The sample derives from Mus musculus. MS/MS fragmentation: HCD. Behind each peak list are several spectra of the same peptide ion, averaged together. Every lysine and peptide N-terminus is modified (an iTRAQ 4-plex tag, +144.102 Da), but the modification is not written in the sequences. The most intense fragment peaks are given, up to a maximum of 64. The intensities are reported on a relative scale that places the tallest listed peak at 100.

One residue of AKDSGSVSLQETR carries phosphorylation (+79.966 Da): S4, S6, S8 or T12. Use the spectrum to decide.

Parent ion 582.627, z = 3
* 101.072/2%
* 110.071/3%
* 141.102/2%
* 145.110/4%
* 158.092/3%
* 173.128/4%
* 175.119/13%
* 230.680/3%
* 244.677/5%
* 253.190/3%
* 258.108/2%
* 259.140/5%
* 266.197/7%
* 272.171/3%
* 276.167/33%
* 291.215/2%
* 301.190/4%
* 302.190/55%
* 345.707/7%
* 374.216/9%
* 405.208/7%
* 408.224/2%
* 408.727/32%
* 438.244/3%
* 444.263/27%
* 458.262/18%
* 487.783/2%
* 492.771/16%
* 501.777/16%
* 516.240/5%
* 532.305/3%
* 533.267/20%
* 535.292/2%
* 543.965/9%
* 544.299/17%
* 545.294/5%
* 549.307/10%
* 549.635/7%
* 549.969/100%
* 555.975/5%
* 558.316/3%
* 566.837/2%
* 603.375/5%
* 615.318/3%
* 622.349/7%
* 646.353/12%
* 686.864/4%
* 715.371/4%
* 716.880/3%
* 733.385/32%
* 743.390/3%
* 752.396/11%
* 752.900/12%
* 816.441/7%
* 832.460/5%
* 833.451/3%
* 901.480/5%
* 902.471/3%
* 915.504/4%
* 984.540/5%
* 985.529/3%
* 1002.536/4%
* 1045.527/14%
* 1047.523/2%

On the basis of b4^2 at 345.707 and b5^2 at 374.216, the site that fits is S6, not S4. On the basis of y6 at 733.385 and y7 at 832.460, the site that fits is S6, not S8. For y2 at 276.167, y4 at 533.267 and y6 at 733.385, S6 gives a match and placement on T12 gives none. site: S6 | peptide: AKDSGS(ph)VSLQETR.

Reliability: high, 98%
Peak identities:
m/z 101.07: imm Q
m/z 145.11: cleaved tag
m/z 158.09: y1-NH3
m/z 175.12: y1
m/z 244.68: b2^2
m/z 258.11: int QE
m/z 259.14: y2-NH3
m/z 276.17: y2
m/z 302.19: b3^2
m/z 345.71: b4^2
m/z 374.22: b5^2
m/z 405.21: y3
m/z 408.73: b6-H3PO4^2
m/z 458.26: b7-H3PO4^2
m/z 501.78: b8-H3PO4^2
m/z 516.24: y4-NH3
m/z 533.27: y4
m/z 549.97: prec-H3PO4^3
m/z 558.32: b9-H3PO4^2
m/z 603.38: b3
m/z 622.35: b10-H3PO4^2
m/z 646.35: y5
m/z 686.86: b11-H3PO4^2
m/z 715.37: y6-H2O
m/z 716.88: y12-H3PO4^2
m/z 733.39: y6
m/z 816.44: b6-H3PO4
m/z 832.46: y7
m/z 833.45: y7 M+1
m/z 901.48: y8-H3PO4
m/z 902.47: y8-H3PO4 M+1
m/z 915.50: b7-H3PO4
m/z 1002.54: b8-H3PO4
m/z 1045.53: y10-H3PO4